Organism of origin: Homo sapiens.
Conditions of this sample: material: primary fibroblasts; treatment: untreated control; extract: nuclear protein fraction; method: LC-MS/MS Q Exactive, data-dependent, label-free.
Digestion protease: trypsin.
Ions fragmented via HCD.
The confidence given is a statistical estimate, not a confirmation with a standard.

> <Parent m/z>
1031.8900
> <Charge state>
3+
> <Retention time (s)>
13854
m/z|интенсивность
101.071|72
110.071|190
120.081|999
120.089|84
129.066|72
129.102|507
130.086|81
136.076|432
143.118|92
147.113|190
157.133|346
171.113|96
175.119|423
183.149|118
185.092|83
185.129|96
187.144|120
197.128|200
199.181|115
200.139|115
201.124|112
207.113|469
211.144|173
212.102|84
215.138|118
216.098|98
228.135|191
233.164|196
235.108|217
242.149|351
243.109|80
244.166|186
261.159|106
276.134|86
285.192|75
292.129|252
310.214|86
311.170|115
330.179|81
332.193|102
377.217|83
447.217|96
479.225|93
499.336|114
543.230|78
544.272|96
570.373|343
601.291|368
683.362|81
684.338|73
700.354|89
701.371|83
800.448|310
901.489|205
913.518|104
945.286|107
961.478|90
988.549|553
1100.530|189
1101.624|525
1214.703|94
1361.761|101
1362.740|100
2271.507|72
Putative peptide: ALGANC(cam)IFLNITNSELFILSTTEAPVKR via the M+1 peak, probability 0.85; other, probability 0.15
PTMs: carbamidomethylation on C6; Elemental formula: C138H226N36O42S; Matched intensity: 38%; Cleavages seen: 11 of 27; Protein match: RNA-binding protein FXR2 (FXR2, P51116); Protein positions: 163-190; Species: Homo sapiens; Observed mass: 3092.648 Da (M+1 peak)
Peak labels: y1 (175.119), y4 (499.336), y5 (570.373), y7 (800.448), y9 (988.549), y10 (1101.624), y11 (1214.703), y12 (1361.761), b2 (185.129), b3 (242.149), b7 (700.354), a2 (157.133), GAN internal (243.109), immonium F (120.081)